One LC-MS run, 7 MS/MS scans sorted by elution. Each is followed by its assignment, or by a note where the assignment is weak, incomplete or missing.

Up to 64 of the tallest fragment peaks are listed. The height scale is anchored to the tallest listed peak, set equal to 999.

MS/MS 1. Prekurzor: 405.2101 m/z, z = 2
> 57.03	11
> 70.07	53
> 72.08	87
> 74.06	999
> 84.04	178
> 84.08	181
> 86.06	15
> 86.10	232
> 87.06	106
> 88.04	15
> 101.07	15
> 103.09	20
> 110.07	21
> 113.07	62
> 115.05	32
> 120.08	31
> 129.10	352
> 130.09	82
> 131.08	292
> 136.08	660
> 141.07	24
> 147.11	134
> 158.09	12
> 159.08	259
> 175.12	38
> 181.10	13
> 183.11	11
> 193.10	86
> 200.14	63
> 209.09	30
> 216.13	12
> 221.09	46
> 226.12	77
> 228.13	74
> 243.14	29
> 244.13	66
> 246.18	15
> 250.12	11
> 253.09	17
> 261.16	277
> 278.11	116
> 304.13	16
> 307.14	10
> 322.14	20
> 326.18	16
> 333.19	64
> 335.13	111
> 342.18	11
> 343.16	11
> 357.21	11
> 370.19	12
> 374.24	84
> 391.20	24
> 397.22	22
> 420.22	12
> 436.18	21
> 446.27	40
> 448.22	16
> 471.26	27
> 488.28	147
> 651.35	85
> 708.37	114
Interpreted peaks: 147.11 y1+ +K | 261.16 y2+ +N | 374.24 y3+ +I | 488.28 y4+ +N | 651.35 y5+ +Y | 326.18 y5++ | 708.37 y6+ +G | 159.08 b2+ +TG | 322.14 b3+ +Y | 436.18 b4+ +N | 129.10 y1-H2O+ | 130.09 y1-NH3+ | 243.14 y2-H2O+ | 244.13 y2-NH3+ | 357.21 y3-NH3+ | 471.26 y4-NH3+ | 141.07 b2-H2O+ | 304.13 b3-H2O+ | 74.06 a1+ | 131.08 a2+ | 193.10 int(GY-CO) | 200.14 int(NI-CO) | 221.09 int(GY) | 228.13 int(NI) | 250.12 int(YN-CO) | 278.11 int(YN) | 335.13 int(GYN) | 342.18 int(NIN) | 391.20 int(YNI) | 448.22 int(GYNI) | 84.08 immonium K-NH3 | 86.10 immonium L/I | 87.06 immonium N | 136.08 immonium Y
Candidate: TGYNINK, probability 90%
Mods: none | Molecular formula: C35H56N10O12 | Monoisotopic mass: 808.4079 Da | Precursor mass error: -2.8 ppm | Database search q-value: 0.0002 | Organism: Acetivibrio thermocellus | Stretches of unproven order: none

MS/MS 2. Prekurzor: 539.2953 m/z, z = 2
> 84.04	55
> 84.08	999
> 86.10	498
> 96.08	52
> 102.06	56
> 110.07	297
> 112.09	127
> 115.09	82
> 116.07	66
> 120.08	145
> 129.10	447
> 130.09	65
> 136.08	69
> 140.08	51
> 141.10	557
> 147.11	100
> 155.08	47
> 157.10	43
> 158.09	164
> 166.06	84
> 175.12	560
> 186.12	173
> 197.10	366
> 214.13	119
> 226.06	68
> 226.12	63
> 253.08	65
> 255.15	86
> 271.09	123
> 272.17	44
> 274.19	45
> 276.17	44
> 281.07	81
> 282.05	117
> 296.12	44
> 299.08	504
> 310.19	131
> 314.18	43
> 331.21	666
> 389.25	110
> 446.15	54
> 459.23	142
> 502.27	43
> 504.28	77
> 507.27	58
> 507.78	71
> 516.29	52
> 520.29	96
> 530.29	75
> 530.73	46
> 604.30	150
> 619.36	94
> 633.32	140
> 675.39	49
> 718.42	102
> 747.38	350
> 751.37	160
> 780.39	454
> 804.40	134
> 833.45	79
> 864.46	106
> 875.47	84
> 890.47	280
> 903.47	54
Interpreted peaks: 175.12 y1+ +R | 274.19 y2+ +V | 331.21 y3+ +G | 604.30 y6+ +GTD | 751.37 y7+ +F | 864.46 y8+ +L | 214.13 b2+ +GR | 747.38 b7+ | 804.40 b8+ +G | 903.47 b9+ +V | 158.09 y1-NH3+ | 314.18 y3-NH3+ | 502.27 y9-NH3++ | 197.10 b2-NH3+ | 310.19 b3-NH3+ | 875.47 a9+ | 530.29 prec-H2O++ | 86.10 immonium L/I | 112.09 immonium R-NH3 | 120.08 immonium F
Candidate: GRLFGTDGVR, probability 99%
Mods: none | Molecular formula: C46H76N16O14 | Monoisotopic mass: 1076.5727 Da | Precursor mass error: +3.1 ppm | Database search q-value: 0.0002 | Stretches of unproven order: G1-R2, G5-D7

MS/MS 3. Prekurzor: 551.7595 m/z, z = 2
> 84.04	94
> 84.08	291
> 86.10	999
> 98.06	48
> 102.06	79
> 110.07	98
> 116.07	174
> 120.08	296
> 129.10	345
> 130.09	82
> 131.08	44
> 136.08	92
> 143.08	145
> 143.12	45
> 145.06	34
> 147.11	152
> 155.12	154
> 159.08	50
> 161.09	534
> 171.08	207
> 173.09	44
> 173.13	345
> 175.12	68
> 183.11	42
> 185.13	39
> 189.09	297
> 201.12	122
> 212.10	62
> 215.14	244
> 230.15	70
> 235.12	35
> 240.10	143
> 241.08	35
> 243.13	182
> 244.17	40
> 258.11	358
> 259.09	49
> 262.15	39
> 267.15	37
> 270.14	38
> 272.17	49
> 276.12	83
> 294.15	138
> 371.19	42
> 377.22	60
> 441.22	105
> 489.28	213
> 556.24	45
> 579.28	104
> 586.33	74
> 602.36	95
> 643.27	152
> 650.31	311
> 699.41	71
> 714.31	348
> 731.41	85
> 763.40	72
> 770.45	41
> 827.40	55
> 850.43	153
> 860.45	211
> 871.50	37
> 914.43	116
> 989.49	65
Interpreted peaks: 147.11 y1+ +K | 294.15 y2+ +M(+15.99) | 441.22 y3+ +F | 556.24 y4+ +D | 643.27 y5+ +S | 714.31 y6+ +A | 827.40 y7+ +I | 914.43 y8+ +S | 189.09 b2+ +TS | 276.12 b3+ +S | 129.10 y1-H2O+ | 130.09 y1-NH3+ | 230.15 y2-CH4SO+ | 377.22 y3-CH4SO+ | 579.28 y5-CH4SO+ | 650.31 y6-CH4SO+ | 763.40 y7-CH4SO+ | 850.43 y8-CH4SO+ | 171.08 b2-H2O+ | 258.11 b3-H2O+ | 371.19 b4-H2O+ | 161.09 a2+ | 131.08 int(AS-CO) | 159.08 int(AS) | 173.13 int(SI-CO) | 183.11 int(SI-H2O) | 185.13 int(IA) | 201.12 int(SI) | 84.08 immonium K-NH3 | 86.10 immonium L/I | 120.08 immonium F
Candidate: TSSIASDFM(+15.99)K, probability 99%
Mods: oxidation on M9 | Molecular formula: C46H75N11O18S | Monoisotopic mass: 1101.5012 Da | Precursor mass error: +2.9 ppm | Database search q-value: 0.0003 | Organism: Acetivibrio thermocellus | Stretches of unproven order: T1-S2
Probable second peptide in the scan: IEEEIGAVSR (2+, m/z 551.79): 175.12 y1+ | 243.13 b2+ | 262.15 y2+ | 489.28 y5+ | 602.36 y6+ | 731.41 y7+ | 860.45 y8+ | 989.49 y9+

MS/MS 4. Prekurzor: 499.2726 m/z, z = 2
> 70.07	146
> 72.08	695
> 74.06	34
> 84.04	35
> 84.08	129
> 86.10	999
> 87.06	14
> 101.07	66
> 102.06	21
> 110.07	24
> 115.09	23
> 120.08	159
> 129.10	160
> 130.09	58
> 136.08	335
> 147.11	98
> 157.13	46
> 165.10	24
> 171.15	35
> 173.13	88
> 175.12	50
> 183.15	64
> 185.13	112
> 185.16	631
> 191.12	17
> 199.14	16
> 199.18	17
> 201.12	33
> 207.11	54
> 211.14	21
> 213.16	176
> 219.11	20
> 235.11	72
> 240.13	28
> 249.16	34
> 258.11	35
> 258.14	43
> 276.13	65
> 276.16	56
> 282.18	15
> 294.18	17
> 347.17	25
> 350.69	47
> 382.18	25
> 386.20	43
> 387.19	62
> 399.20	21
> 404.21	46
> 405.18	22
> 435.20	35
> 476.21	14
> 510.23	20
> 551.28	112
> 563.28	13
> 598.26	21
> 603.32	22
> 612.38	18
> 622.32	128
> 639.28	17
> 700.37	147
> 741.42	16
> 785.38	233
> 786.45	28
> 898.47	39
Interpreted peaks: 147.11 y1+ +K | 276.16 y2+ +E | 404.21 y3+ +Q | 551.28 y4+ +F | 622.32 y5+ +A | 785.38 y6+ +Y | 898.47 y7+ +L | 213.16 b2+ +VL | 129.10 y1-H2O+ | 130.09 y1-NH3+ | 258.14 y2-H2O+ | 386.20 y3-H2O+ | 387.19 y3-NH3+ | 185.16 a2+ | 191.12 int(AF-CO) | 207.11 int(YA-CO) | 219.11 int(AF) | 235.11 int(YA) | 258.11 int(QE) | 276.13 int(FQ) | 347.17 int(AFQ) | 382.18 int(YAF) | 405.18 int(FQE) | 476.21 int(AFQE) | 510.23 int(YAFQ) | 72.08 immonium V | 84.04 immonium E-H2O | 84.08 immonium K-NH3 | 86.10 immonium L/I | 101.07 immonium Q | 102.06 immonium E | 120.08 immonium F | 136.08 immonium Y
Candidate: VLYAFQEK, probability 99%
Mods: none | Molecular formula: C48H72N10O13 | Monoisotopic mass: 996.5280 Da | Precursor mass error: +2.6 ppm | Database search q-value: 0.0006 | Organism: Acetivibrio thermocellus | Stretches of unproven order: none

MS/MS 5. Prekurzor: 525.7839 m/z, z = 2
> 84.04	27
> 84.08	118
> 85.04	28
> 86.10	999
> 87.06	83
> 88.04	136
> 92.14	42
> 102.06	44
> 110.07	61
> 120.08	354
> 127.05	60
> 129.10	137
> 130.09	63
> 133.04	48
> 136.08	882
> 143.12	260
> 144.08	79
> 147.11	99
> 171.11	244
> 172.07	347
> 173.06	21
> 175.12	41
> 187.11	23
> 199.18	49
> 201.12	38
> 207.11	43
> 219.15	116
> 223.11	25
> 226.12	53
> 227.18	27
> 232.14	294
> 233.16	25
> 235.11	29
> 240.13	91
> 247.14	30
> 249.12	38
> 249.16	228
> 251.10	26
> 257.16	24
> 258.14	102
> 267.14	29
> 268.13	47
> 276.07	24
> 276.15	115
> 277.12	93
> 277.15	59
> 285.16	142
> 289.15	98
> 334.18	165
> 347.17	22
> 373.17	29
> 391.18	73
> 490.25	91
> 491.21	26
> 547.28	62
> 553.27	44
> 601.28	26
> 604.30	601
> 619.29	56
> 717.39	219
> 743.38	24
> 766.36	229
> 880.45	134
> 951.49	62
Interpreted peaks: 175.12 y1+ +R | 232.14 y2+ +G | 347.17 y3+ +D | 547.28 y5+ +SL | 604.30 y6+ +G | 717.39 y7+ +I | 880.45 y8+ +Y | 951.49 y9+ +A | 171.11 b2+ +VA | 334.18 b3+ +Y | 143.12 a2+ | 173.06 int(DG) | 201.12 int(SL) | 207.11 int(AY-CO) | 235.11 int(AY) | 240.13 int(IGS-H2O) | 249.16 int(YI-CO) | 258.14 int(IGS) | 277.15 int(YI) | 373.17 int(GSLD) | 86.10 immonium L/I | 88.04 immonium D | 136.08 immonium Y
Candidate: VAYIGSLDGR, probability 99%
Mods: none | Molecular formula: C46H75N13O15 | Monoisotopic mass: 1049.5506 Da | Precursor mass error: +2.6 ppm | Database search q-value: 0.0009 | Stretches of unproven order: S6-L7
Probable second peptide in the scan: NGIFEVDEK (2+, m/z 525.76): 147.11 y1+ | 172.07 b2+ | 276.15 y2+ | 285.16 b3+ | 391.18 y3+ | 490.25 y4+ | 619.29 y5+ | 766.36 y6+

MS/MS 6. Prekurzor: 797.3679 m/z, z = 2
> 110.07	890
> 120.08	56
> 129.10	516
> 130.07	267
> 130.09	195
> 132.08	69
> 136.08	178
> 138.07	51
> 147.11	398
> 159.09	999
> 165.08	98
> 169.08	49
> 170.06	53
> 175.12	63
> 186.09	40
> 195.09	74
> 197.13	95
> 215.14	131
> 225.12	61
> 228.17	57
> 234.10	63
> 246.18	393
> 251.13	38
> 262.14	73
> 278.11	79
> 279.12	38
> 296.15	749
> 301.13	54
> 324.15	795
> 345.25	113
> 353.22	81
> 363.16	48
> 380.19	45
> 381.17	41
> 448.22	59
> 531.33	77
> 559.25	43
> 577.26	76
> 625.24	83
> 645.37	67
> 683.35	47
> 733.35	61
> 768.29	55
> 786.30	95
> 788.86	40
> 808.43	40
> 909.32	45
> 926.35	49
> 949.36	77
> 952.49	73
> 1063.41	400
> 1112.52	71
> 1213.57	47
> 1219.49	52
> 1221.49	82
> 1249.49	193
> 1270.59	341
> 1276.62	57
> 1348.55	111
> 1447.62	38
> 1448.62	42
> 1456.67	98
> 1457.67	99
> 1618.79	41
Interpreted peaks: 147.11 y1+ +K | 246.18 y2+ +V | 345.25 y3+ +V | 531.33 y4+ +W | 645.37 y5+ +N | 808.43 y6+ +Y | 952.49 y8+ +GS | 1112.52 y9+ +C(+57.02) | 1213.57 y10+ +T | 1270.59 y11+ +G | 1456.67 y12+ +W | 324.15 b2+ +HW | 381.17 b3+ +G | 786.30 b7+ | 949.36 b8+ +Y | 1063.41 b9+ +N | 1249.49 b10+ +W | 625.24 b10++ | 1348.55 b11+ +V | 1447.62 b12+ +V | 129.10 y1-H2O+ | 130.09 y1-NH3+ | 228.17 y2-H2O+ | 363.16 b3-H2O+ | 768.29 b7-H2O+ | 296.15 a2+ | 1221.49 a10+ | 788.86 prec-NH3++ | 278.11 int(YN) | 301.13 int(NW) | 110.07 immonium H | 136.08 immonium Y | 159.09 immonium W | 1448.62 b12+ M+1 | 1457.67 y12+ M+1
Candidate: HWGTC(+57.02)GSYNWVVK, probability 99%
Mods: carbamidomethylation on C5 | Molecular formula: C73H100N20O19S | Monoisotopic mass: 1592.7194 Da | Precursor mass error: +1.1 ppm | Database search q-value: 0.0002 | Organism: Acetivibrio thermocellus | Stretches of unproven order: G6-S7

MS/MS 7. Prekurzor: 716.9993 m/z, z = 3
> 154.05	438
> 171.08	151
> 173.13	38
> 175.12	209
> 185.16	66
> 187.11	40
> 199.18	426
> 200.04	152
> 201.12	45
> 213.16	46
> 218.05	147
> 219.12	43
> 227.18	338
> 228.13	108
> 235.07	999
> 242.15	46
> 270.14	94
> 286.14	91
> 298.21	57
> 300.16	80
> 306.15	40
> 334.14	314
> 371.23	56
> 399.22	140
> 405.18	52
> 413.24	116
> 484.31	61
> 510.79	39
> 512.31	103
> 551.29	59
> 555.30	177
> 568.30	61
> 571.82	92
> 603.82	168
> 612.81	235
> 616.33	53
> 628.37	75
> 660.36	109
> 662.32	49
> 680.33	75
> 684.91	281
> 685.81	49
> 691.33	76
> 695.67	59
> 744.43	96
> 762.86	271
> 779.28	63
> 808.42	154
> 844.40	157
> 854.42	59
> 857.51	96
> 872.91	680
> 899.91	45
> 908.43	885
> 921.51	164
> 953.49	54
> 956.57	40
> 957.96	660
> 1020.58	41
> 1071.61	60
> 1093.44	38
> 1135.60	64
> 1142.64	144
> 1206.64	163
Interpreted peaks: 175.12 y1+ +R | 854.42 y7+ | 953.49 y8+ +V | 555.30 y9++ +R | 612.81 y10++ +D | 762.86 y13++ +GQD | 844.40 y14++ +Y | 908.43 y16++ +GA | 957.96 y17++ +V | 235.07 b2+ +SM(+15.99) | 334.14 b3+ +V | 899.91 y16-NH3++ | 171.08 b2-CH4SO+ | 270.14 b3-CH4SO+ | 306.15 a3+ | 695.67 prec-CH4SO+++ | 228.13 int(VGA)
Candidate: SM(+15.99)VGAYGQDDRVC(+57.02)AYTALR, probability 75%; alternatively SM(+15.99)VAGYGQDDRVC(+57.02)AYTALR, probability 20%
The peaks leave doubt about the order of one residue pair.
Probable second peptide in the scan: ILADVIKETM(+15.99)GVK (2+, m/z 716.91): 227.18 b2+ | 298.21 b3+ | 413.24 b4+ | 512.31 b5+ | 551.29 y5+ | 680.33 y6+ | 808.42 y7+ | 921.51 y8+ | 1020.58 y9+ | 1135.60 y10+ | 1206.64 y11+

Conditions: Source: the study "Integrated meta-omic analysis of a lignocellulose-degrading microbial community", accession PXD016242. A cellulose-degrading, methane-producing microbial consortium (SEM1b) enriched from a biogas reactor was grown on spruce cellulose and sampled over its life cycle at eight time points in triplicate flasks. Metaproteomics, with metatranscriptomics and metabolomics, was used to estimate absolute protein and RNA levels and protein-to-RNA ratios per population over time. The peptides come from proteins digested with trypsin. The measurements used Q Exactive as the mass spectrometer and HCD for fragmentation.